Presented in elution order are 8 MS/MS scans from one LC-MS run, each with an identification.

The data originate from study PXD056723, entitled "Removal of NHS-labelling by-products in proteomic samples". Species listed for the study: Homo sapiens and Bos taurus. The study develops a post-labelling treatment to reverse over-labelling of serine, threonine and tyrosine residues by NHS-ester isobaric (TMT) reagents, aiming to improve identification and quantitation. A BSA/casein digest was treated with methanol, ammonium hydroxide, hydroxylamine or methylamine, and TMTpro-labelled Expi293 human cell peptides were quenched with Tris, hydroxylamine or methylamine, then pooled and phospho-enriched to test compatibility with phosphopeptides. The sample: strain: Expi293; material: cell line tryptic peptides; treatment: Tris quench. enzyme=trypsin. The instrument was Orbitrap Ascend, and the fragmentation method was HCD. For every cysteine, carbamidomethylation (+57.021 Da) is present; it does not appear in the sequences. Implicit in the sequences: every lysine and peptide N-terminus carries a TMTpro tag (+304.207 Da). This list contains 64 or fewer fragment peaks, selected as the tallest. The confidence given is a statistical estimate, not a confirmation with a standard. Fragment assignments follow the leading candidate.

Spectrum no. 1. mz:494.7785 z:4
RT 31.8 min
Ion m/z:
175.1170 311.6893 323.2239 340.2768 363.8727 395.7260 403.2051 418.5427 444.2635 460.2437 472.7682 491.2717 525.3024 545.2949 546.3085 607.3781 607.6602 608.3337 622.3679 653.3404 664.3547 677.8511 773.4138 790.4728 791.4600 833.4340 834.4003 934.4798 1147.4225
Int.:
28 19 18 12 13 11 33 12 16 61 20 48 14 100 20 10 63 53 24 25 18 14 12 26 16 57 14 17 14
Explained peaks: 175.1170 y1 +R, 622.3679 y5, 311.6893 y5(2+), 790.4728 y7 +PA, 444.2635 y8(2+) +P, 472.7682 y9(2+) +G, 395.7260 b6(2+), 460.2437 b7(2+) +E, 545.2949 b9(2+) +LG, 664.3547 y13-NH3(2+), 773.4138 b6-NH3
Possible sequences:
* RGGGGTELGPPAPPRPR	90%

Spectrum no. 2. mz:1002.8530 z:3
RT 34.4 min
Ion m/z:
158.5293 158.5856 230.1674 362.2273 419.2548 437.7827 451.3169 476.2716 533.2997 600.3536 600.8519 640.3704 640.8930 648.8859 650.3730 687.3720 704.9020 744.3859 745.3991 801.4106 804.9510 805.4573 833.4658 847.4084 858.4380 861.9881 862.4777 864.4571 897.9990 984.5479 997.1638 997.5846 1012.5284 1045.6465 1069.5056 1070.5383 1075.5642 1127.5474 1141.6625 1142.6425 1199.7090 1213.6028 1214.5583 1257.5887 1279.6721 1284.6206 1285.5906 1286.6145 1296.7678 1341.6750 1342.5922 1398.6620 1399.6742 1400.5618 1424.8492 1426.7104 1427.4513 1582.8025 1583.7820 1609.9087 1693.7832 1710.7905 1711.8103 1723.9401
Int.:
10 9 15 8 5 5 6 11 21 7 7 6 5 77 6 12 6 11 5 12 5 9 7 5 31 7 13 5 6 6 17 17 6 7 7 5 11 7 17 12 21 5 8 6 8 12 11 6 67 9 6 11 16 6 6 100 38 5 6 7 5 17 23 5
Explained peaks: 451.3169 y1 +K, 1045.6465 y8, 1199.7090 y10 +PG, 600.3536 y10(2+), 1296.7678 y11 +P, 648.8859 y11(2+), 1424.8492 y12 +Q, 804.9510 y14(2+) +PS, 833.4658 y15(2+) +G, 861.9881 y16(2+) +G, 419.2548 b2 +GG, 476.2716 b3 +G, 533.2997 b4 +G, 687.3720 b6 +PG, 744.3859 b7 +G, 801.4106 b8 +G, 858.4380 b9 +G, 1012.5284 b11 +PG, 1213.6028 b14 +GGS, 1284.6206 b15 +A, 1398.6620 b17 +GG, 1710.7905 b20 +PSQ, 640.3704 y11-NH3(2+), 1693.7832 b20-NH3, 600.8519 y10(2+) M+1, 805.4573 y14(2+) M+1, 1399.6742 b17 M+1
Possible sequences:
* GGGGPGGGGPGGGSAGGPSQPPGGGGPGIRK	99%

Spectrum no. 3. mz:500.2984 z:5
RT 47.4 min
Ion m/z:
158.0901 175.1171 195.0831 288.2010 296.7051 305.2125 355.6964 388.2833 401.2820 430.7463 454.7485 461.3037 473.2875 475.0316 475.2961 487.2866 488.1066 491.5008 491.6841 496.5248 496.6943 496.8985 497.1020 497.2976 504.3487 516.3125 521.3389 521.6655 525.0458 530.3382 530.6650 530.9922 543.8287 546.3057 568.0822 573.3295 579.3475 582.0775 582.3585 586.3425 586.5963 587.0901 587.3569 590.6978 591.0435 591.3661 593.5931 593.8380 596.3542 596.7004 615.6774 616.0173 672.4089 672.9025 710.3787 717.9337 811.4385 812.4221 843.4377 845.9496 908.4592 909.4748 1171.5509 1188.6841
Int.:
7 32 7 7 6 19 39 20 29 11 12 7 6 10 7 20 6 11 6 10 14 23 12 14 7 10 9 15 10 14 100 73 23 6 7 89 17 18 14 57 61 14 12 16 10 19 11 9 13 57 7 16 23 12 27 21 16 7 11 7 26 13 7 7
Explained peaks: 175.1171 y1 +R, 288.2010 y2 +I, 401.2820 y3 +I, 516.3125 y4 +D, 573.3295 y5 +G, 710.3787 y6 +H, 355.6964 y6(2+), 811.4385 y7 +T, 454.7485 y8(2+) +P, 430.7463 b5(2+), 487.2866 b6(2+) +L, 543.8287 b7(2+) +L, 579.3475 b8(2+) +A, 530.6650 b9(3+) +K, 596.7004 b11(3+) +PT, 158.0901 y1-NH3, 496.6943 precursor-H2O(5+), 496.8985 precursor-NH3(5+), 305.2125 intact tag, 497.1020 precursor-NH3(5+) M+1
Possible sequences:
* LRDNGLLAKPTHGDIIR	99%

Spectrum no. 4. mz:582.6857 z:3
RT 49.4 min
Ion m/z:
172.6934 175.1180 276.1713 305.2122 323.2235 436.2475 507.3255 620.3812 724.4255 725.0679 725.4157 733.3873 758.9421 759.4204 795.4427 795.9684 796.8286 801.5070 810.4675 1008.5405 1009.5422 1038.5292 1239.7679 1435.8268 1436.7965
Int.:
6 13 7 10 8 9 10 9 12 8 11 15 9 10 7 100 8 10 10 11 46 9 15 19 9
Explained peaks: 175.1180 y1 +R, 801.5070 y4 +PKP, 1239.7679 y8, 620.3812 y8(2+), 436.2475 b1 +M, 733.3873 b4 +APE, 305.2122 intact tag
Possible sequences:
* MAPEVLPKPR	90%

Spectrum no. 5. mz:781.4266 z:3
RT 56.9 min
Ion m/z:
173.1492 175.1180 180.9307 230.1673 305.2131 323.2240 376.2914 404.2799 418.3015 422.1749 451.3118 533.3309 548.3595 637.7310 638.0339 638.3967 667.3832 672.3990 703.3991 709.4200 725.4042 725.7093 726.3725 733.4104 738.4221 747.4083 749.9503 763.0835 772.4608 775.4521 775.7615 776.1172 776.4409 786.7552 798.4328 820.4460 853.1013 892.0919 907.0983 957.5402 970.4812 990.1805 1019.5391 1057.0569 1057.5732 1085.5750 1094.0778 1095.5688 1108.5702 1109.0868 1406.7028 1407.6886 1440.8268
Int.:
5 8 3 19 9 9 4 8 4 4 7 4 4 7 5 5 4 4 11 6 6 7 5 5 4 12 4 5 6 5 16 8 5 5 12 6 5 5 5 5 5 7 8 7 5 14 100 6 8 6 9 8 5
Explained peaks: 175.1180 y1 +R, 703.3991 y6, 798.4328 y11(2+), 404.2799 b1 +V, 533.3309 b2 +E, 747.4083 b4 +VD, 820.4460 b9(2+), 376.2914 a1, 775.7615 precursor-NH3(3+), 305.2131 intact tag
Possible sequences:
* VEVDMEKAESLQVTR	90%

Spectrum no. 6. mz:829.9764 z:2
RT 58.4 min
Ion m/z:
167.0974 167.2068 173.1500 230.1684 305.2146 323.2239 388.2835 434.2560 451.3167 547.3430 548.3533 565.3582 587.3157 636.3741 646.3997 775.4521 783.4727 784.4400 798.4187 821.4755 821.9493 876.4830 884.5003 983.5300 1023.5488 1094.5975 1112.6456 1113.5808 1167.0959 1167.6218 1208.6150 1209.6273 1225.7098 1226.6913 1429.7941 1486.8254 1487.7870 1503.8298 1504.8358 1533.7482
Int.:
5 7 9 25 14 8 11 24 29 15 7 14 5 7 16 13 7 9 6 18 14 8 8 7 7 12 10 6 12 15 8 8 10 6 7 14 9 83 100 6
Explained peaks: 451.3167 y1 +K, 565.3582 y2 +N, 783.4727 y4 +FA, 884.5003 y5 +T, 1112.6456 y7 +VE, 1225.7098 y8 +I, 434.2560 b1 +E, 547.3430 b2 +I, 646.3997 b3 +V, 775.4521 b4 +E, 876.4830 b5 +T, 1023.5488 b6 +F, 1094.5975 b7 +A, 821.4755 precursor-NH3(2+), 305.2146 intact tag
Possible sequences:
* EIVETFANK	99%

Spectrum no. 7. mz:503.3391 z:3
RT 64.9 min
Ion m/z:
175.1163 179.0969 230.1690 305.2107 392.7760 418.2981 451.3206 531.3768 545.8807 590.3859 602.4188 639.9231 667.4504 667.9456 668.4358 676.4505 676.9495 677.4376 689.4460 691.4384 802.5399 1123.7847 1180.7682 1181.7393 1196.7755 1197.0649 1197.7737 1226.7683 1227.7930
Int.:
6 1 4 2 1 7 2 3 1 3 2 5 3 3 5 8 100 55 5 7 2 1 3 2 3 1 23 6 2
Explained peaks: 175.1163 y1 +R, 418.2981 b1 +L, 531.3768 b2 +L, 602.4188 b3 +A, 689.4460 b4 +S, 802.5399 b5 +L, 667.4504 b7(2+) +VK, 590.3859 y2-NH3, 305.2107 intact tag
Possible sequences:
* LLASLVKR	90%

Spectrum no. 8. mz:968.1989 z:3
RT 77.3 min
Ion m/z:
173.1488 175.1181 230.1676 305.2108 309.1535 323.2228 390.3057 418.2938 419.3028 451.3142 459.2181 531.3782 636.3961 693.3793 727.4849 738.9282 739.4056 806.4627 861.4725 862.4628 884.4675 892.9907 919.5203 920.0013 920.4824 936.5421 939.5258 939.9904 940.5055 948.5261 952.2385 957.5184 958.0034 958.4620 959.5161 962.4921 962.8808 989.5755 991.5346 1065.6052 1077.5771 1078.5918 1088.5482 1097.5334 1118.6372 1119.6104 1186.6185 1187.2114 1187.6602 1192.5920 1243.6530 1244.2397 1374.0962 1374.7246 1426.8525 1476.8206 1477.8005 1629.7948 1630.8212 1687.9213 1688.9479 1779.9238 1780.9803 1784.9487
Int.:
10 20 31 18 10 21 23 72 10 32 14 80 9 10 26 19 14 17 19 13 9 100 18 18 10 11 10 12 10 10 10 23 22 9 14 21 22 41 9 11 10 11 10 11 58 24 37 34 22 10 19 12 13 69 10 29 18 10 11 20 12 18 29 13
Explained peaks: 175.1181 y1 +R, 1065.6052 y6, 1476.8206 y10, 738.9282 y10(2+), 1687.9213 y12 +PN, 1784.9487 y13 +P, 892.9907 y13(2+), 957.5184 y14(2+) +E, 1088.5482 y16(2+) +FD, 1186.6185 y18(2+) +PV, 418.2938 b1 +I, 531.3782 b2 +L, 989.5755 b6, 1118.6372 b7 +E, 884.4675 y13-NH3(2+), 948.5261 y14-H2O(2+), 390.3057 a1, 309.1535 internal PPN, 459.2181 internal PVFD, 305.2108 intact tag
Possible sequences:
* ILPVFDEPPNPTNVEESLKR	90%